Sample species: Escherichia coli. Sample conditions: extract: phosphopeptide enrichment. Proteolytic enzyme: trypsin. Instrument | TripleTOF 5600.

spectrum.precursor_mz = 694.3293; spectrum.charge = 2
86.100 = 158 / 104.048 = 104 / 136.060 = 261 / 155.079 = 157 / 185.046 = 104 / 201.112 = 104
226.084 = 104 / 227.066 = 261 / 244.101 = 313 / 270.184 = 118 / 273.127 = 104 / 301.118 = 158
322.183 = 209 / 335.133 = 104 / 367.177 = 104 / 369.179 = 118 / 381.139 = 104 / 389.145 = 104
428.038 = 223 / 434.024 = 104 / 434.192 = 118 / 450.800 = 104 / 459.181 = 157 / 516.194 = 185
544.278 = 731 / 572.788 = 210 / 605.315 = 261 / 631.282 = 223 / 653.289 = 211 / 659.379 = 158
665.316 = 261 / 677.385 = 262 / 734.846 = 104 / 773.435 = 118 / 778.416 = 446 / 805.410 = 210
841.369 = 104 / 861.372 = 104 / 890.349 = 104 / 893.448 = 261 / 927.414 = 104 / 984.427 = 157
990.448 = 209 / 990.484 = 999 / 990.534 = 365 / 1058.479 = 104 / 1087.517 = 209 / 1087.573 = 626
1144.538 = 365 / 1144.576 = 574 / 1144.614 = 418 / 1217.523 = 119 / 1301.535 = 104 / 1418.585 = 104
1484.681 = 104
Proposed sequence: DQGPPDLDDIFR
Confidence: almost certain
Alternatives: n/a
Modifications: none | Formula: C60H90N16O22 | Calculated monoisotopic mass: 1386.6416 Da | Cleavages seen: 7 of 11 | Neutral mass: 1386.644 Da | Order taken from the database: D1-Q2, D8-I10, F11-R12
Peaks accounted for:
m/z 226.084: b2-H2O
m/z 227.066: b2-NH3
m/z 301.118: b3
m/z 322.183: y2
m/z 381.139: b4-NH3
m/z 544.278: y9^2
m/z 572.788: y10^2
m/z 665.316: y5
m/z 778.416: y6
m/z 893.448: y7
m/z 990.484: y8
m/z 1144.576: y10